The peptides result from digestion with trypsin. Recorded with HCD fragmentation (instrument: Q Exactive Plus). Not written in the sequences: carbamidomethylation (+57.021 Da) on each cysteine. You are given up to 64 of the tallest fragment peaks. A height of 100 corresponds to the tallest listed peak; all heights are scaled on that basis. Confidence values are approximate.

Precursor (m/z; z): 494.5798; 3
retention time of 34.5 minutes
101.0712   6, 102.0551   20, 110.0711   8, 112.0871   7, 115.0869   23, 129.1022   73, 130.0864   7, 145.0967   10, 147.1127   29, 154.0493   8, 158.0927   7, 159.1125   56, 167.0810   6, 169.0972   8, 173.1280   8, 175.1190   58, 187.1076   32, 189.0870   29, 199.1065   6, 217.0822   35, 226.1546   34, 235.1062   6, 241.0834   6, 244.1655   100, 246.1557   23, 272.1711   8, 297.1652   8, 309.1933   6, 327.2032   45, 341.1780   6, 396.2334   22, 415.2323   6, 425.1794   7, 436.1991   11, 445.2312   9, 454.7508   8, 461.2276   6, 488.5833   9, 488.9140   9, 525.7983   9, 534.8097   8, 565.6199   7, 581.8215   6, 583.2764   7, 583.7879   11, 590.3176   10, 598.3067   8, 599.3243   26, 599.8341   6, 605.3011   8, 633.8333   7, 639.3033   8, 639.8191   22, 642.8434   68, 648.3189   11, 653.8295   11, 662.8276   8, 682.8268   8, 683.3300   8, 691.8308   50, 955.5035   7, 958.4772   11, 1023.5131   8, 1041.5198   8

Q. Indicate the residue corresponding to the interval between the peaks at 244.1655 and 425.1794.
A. Delta = 181.0139; match: threonine (T) with phosphorylation (residue mass 181.0140).

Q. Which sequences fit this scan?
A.
- VSEEENLKKT[+79.9663]PK (confident, 99%)

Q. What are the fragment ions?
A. 147.1127: y1 | 244.1655: y2 | 425.1794: y3 | 454.7508: y7²⁺ | 583.7879: y9²⁺ | 648.3189: y10²⁺ | 691.8308: y11²⁺ | 187.1076: b2 | 129.1022: y1-H2O | 130.0864: y1-NH3 | 226.1546: y2-H2O | 327.2032: y3-H3PO4 | 534.8097: y9-H3PO4²⁺ | 599.3243: y10-H3PO4²⁺ | 642.8434: y11-H3PO4²⁺ | 682.8268: y11-H2O²⁺ | 169.0972: b2-H2O | 159.1125: a2 | 189.0870: SE-CO internal | 217.0822: SE internal | 102.0551: imm E | 683.3300: y11-H2O²⁺+i

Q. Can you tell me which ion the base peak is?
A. m/z 244.1655 is labelled y2, which refers to the last 2 residues (PK), charge 1+.

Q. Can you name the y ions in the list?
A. y1, y2, y3, y7, y9, y10 and y11.

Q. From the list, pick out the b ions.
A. b2.

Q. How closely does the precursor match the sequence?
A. The calculated m/z is 494.5798, so the error is +0.1 ppm.